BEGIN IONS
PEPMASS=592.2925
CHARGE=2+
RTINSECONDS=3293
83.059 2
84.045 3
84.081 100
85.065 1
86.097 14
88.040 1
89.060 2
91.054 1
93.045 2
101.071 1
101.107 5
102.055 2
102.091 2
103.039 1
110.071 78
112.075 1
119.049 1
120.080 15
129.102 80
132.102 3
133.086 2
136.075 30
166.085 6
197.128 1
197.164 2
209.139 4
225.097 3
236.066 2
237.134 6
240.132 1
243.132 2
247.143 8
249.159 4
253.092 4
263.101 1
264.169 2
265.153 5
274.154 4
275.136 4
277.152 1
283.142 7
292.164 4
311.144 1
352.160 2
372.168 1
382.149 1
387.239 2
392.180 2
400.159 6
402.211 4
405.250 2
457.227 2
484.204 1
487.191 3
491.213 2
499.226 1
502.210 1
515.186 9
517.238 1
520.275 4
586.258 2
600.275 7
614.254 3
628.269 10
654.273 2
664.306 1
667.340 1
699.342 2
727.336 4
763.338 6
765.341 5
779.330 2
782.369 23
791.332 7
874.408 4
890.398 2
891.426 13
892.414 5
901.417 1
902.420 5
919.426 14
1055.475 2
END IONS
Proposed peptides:
#1 KYIDFDHVF (prob. 99%)
Modifications: none
Monoisotopic mass: 1182.5710 Da
Error: -0.4 ppm
Share of listed intensity explained: 69%
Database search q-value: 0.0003
Precursor neutral mass: 1182.570 Da
Order not shown by the fragments: none
Ion assignments: K-NH3 immonium = 84.081; L/I immonium = 86.097; D immonium = 88.040; a1 = 101.107; H immonium = 110.071; F immonium = 120.080; Y immonium = 136.075; y1 = 166.085; int(HV-CO) = 209.139; int(DH-CO) = 225.097; int(HV) = 237.134; y2-H2O = 247.143; int(YI-CO) = 249.159; int(DH) = 253.092; int(DF) = 263.101; a2 = 264.169; y2 = 265.153; b2-H2O = 274.154; b2-NH3 = 275.136; int(YI) = 277.152; b2 = 292.164; int(DHV) = 352.160; b3-H2O = 387.239; int(YID) = 392.180; int(FDH) = 400.159; y3 = 402.211; b3 = 405.250; int(IDFD) = 491.213; y4-H2O = 499.226; int(DFDH) = 515.186; y4 = 517.238; b4 = 520.275; y5 = 664.306; b5 = 667.340; b6-NH3 = 765.341; y6 = 779.330; b6 = 782.369; y7-H2O = 874.408; a7 = 891.426; y7 = 892.414; b7-H2O = 901.417; b7 = 919.426; y8 = 1055.475

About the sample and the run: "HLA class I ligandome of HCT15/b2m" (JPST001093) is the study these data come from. Species of origin: Homo sapiens. Was there a digestion step? No, the peptides were measured without protease treatment. These spectra were measured on Q Exactive.